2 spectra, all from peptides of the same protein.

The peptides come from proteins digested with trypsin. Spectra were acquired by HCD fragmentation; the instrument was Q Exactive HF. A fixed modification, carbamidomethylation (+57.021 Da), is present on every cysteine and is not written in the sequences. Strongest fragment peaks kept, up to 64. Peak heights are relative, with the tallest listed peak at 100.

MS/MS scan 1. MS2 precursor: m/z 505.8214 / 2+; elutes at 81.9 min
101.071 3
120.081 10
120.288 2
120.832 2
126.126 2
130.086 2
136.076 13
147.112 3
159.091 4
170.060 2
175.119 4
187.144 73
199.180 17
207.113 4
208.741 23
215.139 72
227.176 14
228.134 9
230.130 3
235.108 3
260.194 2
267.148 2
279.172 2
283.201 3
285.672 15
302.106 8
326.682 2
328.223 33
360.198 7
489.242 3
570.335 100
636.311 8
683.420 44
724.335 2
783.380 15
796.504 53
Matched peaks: 175.119 y1 +R; 360.198 y3 +QG; 570.335 y5 +PL; 285.672 y5++; 683.420 y6 +L; 796.504 y7 +I; 215.139 b2 +TL; 328.223 b3 +I; 187.144 a2; 199.180 internal LI-CO; 227.176 internal LI; 101.071 immonium Q
What it could be:
1. TLILPLQGR (99%)

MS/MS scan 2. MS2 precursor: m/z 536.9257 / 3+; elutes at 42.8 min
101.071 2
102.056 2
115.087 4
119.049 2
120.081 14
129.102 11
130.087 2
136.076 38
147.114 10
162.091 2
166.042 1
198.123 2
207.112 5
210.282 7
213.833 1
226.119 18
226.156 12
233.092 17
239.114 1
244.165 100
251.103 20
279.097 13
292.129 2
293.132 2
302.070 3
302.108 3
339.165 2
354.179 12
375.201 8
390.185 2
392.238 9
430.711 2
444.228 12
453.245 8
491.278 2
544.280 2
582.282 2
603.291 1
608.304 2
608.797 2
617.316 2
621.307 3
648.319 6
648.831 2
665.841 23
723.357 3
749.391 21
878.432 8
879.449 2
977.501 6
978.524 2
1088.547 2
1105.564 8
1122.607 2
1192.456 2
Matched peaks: 147.114 y1 +K; 749.391 y6; 375.201 y6++; 878.432 y7 +E; 977.501 y8 +V; 1105.564 y9 +Q; 617.316 y10++ +Q; 665.841 y11++ +P; 444.228 y11+++; 723.357 y12++ +D; 279.097 b2 +YD; 129.102 y1-H2O; 130.087 y1-NH3; 430.711 y7-H2O++; 1088.547 y9-NH3; 544.280 y9-H2O++; 608.304 y10-H2O++; 608.797 y10-NH3++; 251.103 a2; 354.179 internal PQQ; 453.245 internal PQQV; 603.291 internal PGRYE; 101.071 immonium Q; 102.056 immonium E; 136.076 immonium Y
What it could be:
1. YDPQQVEPGRYEK (99%)

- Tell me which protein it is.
  Valine--tRNA ligase (valS, A0A3Q8CCW3, Liquorilactobacillus hordei).

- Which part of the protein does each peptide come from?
  YDPQQVEPGRYEK (24-36), TLILPLQGR (266-274).

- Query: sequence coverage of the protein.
  The protein has 898 residues and they cover 22 of them (2%).